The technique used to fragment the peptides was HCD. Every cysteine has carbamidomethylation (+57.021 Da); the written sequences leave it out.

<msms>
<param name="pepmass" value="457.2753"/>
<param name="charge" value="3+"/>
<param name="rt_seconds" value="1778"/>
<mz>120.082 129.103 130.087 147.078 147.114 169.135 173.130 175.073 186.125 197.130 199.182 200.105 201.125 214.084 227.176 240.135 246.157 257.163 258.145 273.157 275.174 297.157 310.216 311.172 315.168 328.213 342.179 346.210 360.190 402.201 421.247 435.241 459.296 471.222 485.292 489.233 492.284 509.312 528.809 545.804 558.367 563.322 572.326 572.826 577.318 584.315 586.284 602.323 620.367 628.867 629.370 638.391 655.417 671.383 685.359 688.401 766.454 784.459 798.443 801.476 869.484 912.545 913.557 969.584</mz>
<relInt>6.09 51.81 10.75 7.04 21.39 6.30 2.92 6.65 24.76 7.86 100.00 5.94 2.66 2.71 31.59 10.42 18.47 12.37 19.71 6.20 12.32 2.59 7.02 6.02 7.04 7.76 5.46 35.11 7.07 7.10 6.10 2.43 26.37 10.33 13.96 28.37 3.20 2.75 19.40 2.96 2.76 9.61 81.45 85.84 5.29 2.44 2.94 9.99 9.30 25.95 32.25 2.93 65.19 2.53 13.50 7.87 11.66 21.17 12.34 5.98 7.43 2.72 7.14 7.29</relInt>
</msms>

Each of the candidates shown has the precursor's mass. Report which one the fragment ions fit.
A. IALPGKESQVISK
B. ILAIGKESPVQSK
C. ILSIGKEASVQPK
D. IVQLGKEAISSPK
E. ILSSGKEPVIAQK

Final answer: E, ILSSGKEPVIAQK. Matched ions (b and y): 2 for A, 4 for B, 6 for C, 2 for D and 14 for E.

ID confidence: 99%
Peak labels:
m/z 129.103: y1-H2O
m/z 130.087: y1-NH3
m/z 147.078: int SS-CO
m/z 147.114: y1
m/z 169.135: int PV-CO
m/z 173.130: int LS-CO
m/z 175.073: int SS
m/z 186.125: int GK
m/z 197.130: int PV
m/z 199.182: a2
m/z 200.105: int AQ
m/z 201.125: int LS
m/z 227.176: b2
m/z 257.163: y2-H2O
m/z 258.145: y2-NH3
m/z 273.157: int SGK
m/z 275.174: y2
m/z 297.157: int GKE-H2O
m/z 310.216: int PVI
m/z 315.168: int GKE
m/z 328.213: y6²⁺
m/z 346.210: y3
m/z 360.190: int SSGK
m/z 402.201: int SGKE
m/z 459.296: y4
m/z 485.292: y9²⁺
m/z 509.312: int PVIAQ
m/z 528.809: y10²⁺
m/z 558.367: y5
m/z 563.322: y11-H2O²⁺
m/z 572.326: y11²⁺
m/z 572.826: y11²⁺ 13C
m/z 628.867: y12²⁺
m/z 629.370: y12²⁺ 13C
m/z 638.391: y6-NH3
m/z 655.417: y6
m/z 766.454: y7-H2O
m/z 784.459: y7
m/z 969.584: y9